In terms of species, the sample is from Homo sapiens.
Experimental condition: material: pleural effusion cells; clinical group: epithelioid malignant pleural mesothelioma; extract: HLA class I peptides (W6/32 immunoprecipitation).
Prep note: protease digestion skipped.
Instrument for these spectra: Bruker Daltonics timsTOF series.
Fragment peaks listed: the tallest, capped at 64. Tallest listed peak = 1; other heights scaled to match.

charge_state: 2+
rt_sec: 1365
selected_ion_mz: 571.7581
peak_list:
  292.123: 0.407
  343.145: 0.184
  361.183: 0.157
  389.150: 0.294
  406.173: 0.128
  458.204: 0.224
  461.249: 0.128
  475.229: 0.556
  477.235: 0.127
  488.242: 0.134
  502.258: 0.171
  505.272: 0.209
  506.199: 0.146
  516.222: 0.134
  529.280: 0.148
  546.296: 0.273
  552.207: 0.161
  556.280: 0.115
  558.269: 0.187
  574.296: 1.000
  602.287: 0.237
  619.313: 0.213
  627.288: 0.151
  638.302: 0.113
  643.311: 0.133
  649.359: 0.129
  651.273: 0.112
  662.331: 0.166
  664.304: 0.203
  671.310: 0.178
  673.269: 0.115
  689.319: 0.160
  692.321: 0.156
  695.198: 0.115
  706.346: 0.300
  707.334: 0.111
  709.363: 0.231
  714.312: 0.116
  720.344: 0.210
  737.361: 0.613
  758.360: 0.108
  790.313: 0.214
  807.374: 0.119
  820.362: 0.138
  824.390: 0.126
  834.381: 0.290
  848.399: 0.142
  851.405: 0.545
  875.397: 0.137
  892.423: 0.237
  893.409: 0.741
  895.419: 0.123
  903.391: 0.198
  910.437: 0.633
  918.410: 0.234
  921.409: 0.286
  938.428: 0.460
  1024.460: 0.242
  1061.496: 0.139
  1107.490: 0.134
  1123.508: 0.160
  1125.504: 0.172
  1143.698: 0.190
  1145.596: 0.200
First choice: TMKNVYNSW [0.90]
Chemical formula: C51H75N13O15S
Calculated mass: 1141.5226 Da
Error: -18.3 ppm
Matched intensity: 56%
Bond coverage: 7 of 8
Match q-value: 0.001
Fragment assignments: 292.123 is y2, 406.173 is y3, 910.437 is y7, 361.183 is b3, 475.229 is b4, 574.296 is b5, 737.361 is b6, 851.405 is b7, 938.428 is b8, 389.150 is y3-NH3, 552.207 is y4-NH3, 651.273 is y5-NH3, 892.423 is y7-H2O, 893.409 is y7-NH3, 1024.460 is y8-NH3, 458.204 is b4-NH3, 556.280 is b5-H2O, 720.344 is b6-NH3, 834.381 is b7-NH3, 921.409 is b8-NH3, 546.296 is a5, 709.363 is a6, 505.272 is internal KNVY